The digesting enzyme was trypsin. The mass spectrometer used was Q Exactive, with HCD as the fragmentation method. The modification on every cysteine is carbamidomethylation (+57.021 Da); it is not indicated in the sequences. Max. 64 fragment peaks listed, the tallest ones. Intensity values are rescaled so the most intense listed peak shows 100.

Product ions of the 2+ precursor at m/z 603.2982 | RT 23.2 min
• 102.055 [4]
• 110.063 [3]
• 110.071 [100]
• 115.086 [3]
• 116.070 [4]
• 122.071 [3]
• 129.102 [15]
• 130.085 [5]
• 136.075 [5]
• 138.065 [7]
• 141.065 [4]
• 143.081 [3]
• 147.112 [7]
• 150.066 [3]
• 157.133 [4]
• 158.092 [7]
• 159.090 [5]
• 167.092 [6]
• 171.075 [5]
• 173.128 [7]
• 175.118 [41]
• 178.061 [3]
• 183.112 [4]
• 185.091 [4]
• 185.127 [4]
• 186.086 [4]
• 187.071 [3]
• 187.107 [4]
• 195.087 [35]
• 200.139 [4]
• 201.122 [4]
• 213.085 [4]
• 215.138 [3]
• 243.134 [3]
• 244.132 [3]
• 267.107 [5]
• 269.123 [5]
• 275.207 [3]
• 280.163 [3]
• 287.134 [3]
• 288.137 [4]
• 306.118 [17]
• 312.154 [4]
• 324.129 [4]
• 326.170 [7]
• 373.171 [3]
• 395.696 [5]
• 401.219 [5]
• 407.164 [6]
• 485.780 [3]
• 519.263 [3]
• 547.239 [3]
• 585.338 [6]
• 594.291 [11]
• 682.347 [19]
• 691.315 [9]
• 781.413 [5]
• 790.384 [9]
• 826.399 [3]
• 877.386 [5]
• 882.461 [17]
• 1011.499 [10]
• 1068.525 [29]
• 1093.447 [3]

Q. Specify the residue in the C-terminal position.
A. Arginine (R).

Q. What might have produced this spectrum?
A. HGETVGYTSVR, almost certain

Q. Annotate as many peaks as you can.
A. 102.055 = imm E | 110.071 = imm H | 136.075 = imm Y | 158.092 = y(1)-17 | 167.092 = a(2) | 173.128 = int. TV-28 | 175.118 = y(1) | 183.112 = int. TV-18 | 187.071 = int. GE | 187.107 = int. SV | 195.087 = b(2) | 201.122 = int. TV | 306.118 = b(3)-18 | 324.129 = b(3) | 407.164 = b(4)-18 | 594.291 = parent-18(2+) | 682.347 = y(6) | 781.413 = y(7) | 882.461 = y(8) | 1011.499 = y(9) | 1068.525 = y(10)